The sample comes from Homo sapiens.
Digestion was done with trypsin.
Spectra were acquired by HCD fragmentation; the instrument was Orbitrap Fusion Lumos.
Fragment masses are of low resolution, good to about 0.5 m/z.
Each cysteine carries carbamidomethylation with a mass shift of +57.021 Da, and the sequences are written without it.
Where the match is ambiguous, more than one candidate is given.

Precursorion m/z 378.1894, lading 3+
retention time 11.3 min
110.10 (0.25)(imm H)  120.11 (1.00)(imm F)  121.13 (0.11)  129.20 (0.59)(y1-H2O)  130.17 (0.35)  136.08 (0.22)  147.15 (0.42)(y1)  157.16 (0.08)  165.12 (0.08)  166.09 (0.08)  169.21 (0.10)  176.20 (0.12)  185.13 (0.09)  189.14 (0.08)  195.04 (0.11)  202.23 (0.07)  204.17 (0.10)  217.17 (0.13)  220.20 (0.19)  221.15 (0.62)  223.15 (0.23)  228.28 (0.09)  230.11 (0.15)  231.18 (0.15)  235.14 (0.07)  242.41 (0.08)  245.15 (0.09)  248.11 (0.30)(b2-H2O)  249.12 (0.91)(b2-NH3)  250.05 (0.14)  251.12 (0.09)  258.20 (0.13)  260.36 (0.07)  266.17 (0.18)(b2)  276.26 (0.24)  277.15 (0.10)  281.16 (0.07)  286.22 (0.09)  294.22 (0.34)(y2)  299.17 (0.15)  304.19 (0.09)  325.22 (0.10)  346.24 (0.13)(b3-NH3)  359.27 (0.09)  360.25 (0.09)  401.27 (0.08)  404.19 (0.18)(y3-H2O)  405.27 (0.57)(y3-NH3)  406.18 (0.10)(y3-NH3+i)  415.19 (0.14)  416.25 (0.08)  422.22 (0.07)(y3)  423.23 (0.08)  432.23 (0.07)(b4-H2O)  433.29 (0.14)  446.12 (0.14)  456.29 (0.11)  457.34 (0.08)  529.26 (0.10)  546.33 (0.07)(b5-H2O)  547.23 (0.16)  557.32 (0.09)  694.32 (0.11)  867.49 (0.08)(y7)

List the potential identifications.
- QHPSNFQFK | very strong

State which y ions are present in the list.
y1, y2, y3 and y7.

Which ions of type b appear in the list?
b2.